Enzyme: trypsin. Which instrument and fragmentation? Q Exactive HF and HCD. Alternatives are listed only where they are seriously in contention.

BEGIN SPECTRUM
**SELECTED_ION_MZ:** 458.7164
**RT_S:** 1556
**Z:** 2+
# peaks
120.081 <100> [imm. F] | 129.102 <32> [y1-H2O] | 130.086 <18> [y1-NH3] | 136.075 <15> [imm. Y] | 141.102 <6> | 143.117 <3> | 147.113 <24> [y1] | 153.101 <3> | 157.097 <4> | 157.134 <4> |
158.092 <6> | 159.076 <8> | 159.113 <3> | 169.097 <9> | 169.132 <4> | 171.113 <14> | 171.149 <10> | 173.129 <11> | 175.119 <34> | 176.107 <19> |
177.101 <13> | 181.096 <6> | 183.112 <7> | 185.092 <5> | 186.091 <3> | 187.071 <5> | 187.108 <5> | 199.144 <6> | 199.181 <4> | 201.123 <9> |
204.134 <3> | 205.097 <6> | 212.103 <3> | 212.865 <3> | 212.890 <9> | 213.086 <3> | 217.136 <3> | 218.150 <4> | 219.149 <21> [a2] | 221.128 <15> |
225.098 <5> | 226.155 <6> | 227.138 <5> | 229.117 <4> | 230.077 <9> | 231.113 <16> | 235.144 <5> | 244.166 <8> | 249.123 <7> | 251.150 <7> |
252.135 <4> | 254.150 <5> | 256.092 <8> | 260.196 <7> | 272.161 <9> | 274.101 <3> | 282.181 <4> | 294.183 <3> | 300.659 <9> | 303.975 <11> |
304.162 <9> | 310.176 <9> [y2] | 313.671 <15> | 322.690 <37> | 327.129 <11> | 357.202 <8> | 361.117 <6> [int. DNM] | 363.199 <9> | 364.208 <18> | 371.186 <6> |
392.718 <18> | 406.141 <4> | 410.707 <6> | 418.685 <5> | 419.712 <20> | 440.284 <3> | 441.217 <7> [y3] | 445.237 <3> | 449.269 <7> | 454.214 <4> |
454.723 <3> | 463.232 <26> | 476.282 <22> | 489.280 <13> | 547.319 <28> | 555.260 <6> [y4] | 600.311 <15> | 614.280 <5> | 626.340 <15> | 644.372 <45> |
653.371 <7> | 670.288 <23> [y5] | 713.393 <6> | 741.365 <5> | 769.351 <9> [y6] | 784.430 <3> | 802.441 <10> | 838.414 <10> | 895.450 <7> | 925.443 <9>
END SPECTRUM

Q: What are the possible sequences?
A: FVDNMYK [confident]
Probably co-isolated: LGTPALTSR [z=2] - b2 171.113, y1 175.119, b3 272.161, y3 363.199, y4 476.282, y5 547.319, y6 644.372, y8 802.441